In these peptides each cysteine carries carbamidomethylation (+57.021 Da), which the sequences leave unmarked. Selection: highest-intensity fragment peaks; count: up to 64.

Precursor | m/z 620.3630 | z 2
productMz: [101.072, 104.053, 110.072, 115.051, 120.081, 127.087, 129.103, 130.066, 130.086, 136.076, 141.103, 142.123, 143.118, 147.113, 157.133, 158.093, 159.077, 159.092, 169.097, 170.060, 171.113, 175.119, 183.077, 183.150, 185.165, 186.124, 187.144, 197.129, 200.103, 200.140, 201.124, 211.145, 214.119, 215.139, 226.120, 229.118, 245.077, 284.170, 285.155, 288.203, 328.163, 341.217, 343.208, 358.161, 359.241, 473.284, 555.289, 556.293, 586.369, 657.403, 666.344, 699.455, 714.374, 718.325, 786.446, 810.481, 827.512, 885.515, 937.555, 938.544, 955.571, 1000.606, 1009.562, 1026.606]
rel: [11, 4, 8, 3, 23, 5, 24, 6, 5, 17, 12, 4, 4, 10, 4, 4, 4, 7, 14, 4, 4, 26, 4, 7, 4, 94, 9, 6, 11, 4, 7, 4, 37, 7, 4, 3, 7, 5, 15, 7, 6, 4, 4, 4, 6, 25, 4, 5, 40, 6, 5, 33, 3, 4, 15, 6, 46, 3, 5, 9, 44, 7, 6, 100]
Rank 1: NVAQQLLNALR
Estimated probability: 99%
Alternatives: none close
Mods: none
Formula: C53H94N18O16
Error: +1.6 ppm
Intensity explained: 64%
Bond coverage: 9 of 10
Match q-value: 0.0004
Protein match: Dynein assembly factor 3, axonemal (Tb11.47.0028, Q387D1)
Stretches of unproven order: N1-V2
Assignments:
- immonium Q, 101.07
- int(VA-CO), 143.12
- y_1-NH3+, 158.09
- int(VA), 171.11
- y_1+, 175.12
- a_2+, 186.12
- int(AQ), 200.10
- b_2+, 214.12
- b_3+, 285.16
- y_2+, 288.20
- int(AQQ), 328.16
- int(LLN), 341.22
- y_3+, 359.24
- y_4+, 473.28
- y_5+, 586.37
- y_6+, 699.46
- y_7-NH3+, 810.48
- y_7+, 827.51
- y_8-NH3+, 938.54
- y_8+, 955.57
- y_9+, 1026.61

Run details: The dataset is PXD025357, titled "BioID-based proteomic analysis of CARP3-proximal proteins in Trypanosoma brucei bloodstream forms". The sample was obtained from Trypanosoma brucei. The sample: material: cells; time: bloodstream form. Proteins were digested with trypsin. Acquisition was done on Q Exactive. The software merged each recognised isotope cluster into one peak at charge 1.